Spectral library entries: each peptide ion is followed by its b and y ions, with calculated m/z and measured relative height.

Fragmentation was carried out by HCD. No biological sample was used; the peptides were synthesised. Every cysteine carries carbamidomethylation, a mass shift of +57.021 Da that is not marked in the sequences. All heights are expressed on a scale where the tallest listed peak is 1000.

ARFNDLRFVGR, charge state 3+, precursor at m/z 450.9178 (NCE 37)
976.5323 3 (y8)
717.3679 18 (b6)
604.2838 521 (b5)
588.8173 10 (b10++)
562.3040 107 (y9++)
560.3065 8 (b9++)
510.7723 14 (b8++)
489.2568 61 (b4)
488.7698 28 (y8++)
478.2773 260 (y4)
437.2381 45 (b7++)
431.7483 11 (y7++)
374.2348 1000 (y6++)
359.1876 3 (b6++)
331.2088 76 (y3)
317.6928 30 (y5++)
302.6455 6 (b5++)
245.1321 6 (b4++)
239.6423 3 (y4++)
232.1404 52 (y2)
228.1455 44 (b2)
175.1190 101 (y1)

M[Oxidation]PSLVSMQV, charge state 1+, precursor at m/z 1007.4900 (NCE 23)
890.4110 940 (b8)
763.4019 96 (y7)
762.3525 300 (b7)
631.3120 351 (b6)
544.2800 1000 (b5)
445.2115 233 (b4)
246.1448 97 (y2)

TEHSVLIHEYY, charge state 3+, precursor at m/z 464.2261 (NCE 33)
1046.5265 41 (b9)
917.4839 35 (b8)
780.4250 582 (b7)
724.3301 56 (y5)
667.3409 541 (b6)
611.2460 147 (y4)
605.2986 33 (b10++)
554.2569 290 (b5)
523.7669 573 (b9++)
512.2609 43 (y8++)
459.2456 890 (b8++)
455.1885 275 (b4)
368.1565 269 (b3)
345.1445 47 (y2)
231.0975 103 (b2)
182.0812 1000 (y1)

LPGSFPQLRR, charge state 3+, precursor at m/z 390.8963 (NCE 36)
960.5374 20 (y8)
903.5159 4 (y7)
816.4839 13 (y6)
669.4155 157 (y5)
572.3627 25 (y4)
529.2987 187 (y9++)
480.7723 1000 (y8++)
452.2616 147 (y7++)
444.3041 20 (y3)
408.7456 100 (y6++)
335.2114 347 (y5++)
331.2201 17 (y2)
211.1441 18 (b2)
175.1190 293 (y1)